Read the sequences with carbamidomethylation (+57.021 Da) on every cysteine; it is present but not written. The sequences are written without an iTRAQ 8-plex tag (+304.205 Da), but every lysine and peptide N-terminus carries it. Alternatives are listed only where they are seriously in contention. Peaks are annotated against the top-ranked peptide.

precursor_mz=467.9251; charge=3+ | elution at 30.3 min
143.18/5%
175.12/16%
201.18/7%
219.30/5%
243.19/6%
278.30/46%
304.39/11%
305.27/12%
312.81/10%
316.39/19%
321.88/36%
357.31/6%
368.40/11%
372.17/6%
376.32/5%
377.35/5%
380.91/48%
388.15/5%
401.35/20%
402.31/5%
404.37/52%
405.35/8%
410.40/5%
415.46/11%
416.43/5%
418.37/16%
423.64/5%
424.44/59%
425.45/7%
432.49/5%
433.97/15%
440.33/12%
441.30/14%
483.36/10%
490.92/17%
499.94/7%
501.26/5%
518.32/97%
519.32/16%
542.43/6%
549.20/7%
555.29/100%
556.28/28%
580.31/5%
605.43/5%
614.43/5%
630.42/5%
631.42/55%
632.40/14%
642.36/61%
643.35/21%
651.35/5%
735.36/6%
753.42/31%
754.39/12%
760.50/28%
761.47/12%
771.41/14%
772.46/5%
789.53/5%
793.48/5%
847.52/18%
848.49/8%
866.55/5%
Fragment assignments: y1 at 175.12; y3 at 401.35; y3++ at 201.18; y5 at 555.29; y5++ at 278.30; y6 at 642.36; y6++ at 321.88; y7 at 771.41; y9++ at 499.94; b1 at 404.37; b2 at 518.32; b3 at 631.42; b3++ at 316.39; b4 at 760.50; b4++ at 380.91; b5 at 847.52; b5++ at 424.44; y4-H2O at 440.33; y4-NH3 at 441.30; y6-H2O++ at 312.81; y8-H2O++ at 433.97; y9-H2O++ at 490.92; b5-H2O++ at 415.46; b9-H2O++ at 605.43; a1 at 376.32; y3 M+1 at 402.31; b1 M+1 at 405.35; b2 M+1 at 519.32; y5 M+1 at 556.28; b3 M+1 at 632.40; y6 M+1 at 643.35; b4 M+1 at 761.47; y7 M+1 at 772.46; b5 M+1 at 848.49
Matches:
  VNLESPGPER, probability 0.99
Calculated mass: 1400.7566 Da
Precursor mass error: -2.3 ppm
Explained intensity: 80%
Source protein: Neurosecretory protein VGF (Vgf, P20156)
Protein positions: 198-207
Measured neutral mass: 1400.753 Da

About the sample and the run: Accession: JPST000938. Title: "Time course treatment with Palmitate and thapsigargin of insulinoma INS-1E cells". The sample derives from Rattus rattus. Experimental condition: material: INS-1E insulinoma cells; strain: INS-1E. Enzymatic digestion was performed using trypsin. MS instrument: LTQ Orbitrap Velos | fragmentation: CID. Fragments were measured at unit resolution, so match them within 0.5 m/z.